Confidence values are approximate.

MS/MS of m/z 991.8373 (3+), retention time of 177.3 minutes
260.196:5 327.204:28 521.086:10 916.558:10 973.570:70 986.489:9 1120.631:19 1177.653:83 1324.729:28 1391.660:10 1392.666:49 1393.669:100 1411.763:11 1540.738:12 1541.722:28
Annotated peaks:
260.196: y2
916.558: y9
973.570: y10
1120.631: y11
1177.653: y12
1324.729: y13
1411.763: y14
Putative peptide: ETIENAKIDTVM(+15.99)SNSFGFGGTNATLVLK
Estimated probability: 85%
Other possibilities: anything else 15%
Modified residues: oxidation on M12
Error: +3.3 ppm
Intensity explained: 48%
Bond coverage: 7 of 27
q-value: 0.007
Species: Pseudomonas putida
Observed mass: 2972.490 Da
Order taken from the database: E1-N14, G20-V26, L27-K28

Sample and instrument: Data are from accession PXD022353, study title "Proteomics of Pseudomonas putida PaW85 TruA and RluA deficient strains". The biological material was derived from Pseudomonas putida KT2440. Experimental condition: strain: PaW85 (KT2440 isogenic); material: whole cells; genotype: wild type; medium: M9 glucose + casamino acids; time: mid-log phase. Proteins were proteolysed with trypsin. The instrument used was LTQ Orbitrap XL.